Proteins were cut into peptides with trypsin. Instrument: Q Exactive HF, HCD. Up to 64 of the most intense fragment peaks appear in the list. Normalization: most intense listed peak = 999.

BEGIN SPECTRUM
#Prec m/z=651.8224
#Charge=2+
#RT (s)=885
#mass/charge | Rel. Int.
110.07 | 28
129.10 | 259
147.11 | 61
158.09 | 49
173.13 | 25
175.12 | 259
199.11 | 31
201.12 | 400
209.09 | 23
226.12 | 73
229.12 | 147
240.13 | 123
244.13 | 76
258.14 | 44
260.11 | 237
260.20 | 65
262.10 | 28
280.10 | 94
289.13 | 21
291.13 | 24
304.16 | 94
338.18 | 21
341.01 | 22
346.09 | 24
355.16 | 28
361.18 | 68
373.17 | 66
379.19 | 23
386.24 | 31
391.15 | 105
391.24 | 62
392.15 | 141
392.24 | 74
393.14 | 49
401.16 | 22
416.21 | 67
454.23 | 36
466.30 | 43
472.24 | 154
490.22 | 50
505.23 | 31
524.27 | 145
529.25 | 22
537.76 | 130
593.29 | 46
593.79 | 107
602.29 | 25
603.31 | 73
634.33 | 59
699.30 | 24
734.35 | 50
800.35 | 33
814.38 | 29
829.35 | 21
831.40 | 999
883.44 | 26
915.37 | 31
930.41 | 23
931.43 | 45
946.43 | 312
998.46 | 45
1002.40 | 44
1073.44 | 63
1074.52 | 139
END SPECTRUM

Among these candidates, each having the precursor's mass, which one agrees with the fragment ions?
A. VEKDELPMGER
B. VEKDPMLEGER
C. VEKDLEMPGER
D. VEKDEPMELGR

Answer: B (VEKDPMLEGER). Matching b and y ions: 11 for A, 14 for B, 11 for C and 9 for D.

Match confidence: confident, 99%
Fragment assignments:
y1	175.12
y2	304.16
y3	361.18
y4	490.22
y5	603.31
y6	734.35
y7	831.40
y7^2	416.21
y8	946.43
y9	1074.52
y9^2	537.76
y10^2	602.29
b2	229.12
b4	472.24
y1-NH3	158.09
y7-NH3	814.38
y9-NH3^2	529.25
y10-H2O^2	593.29
b4-H2O	454.23
a2	201.12
EK-H2O internal	240.13
KD internal	244.13
EK internal	258.14
EKD-H2O internal	355.16
EKD internal	373.17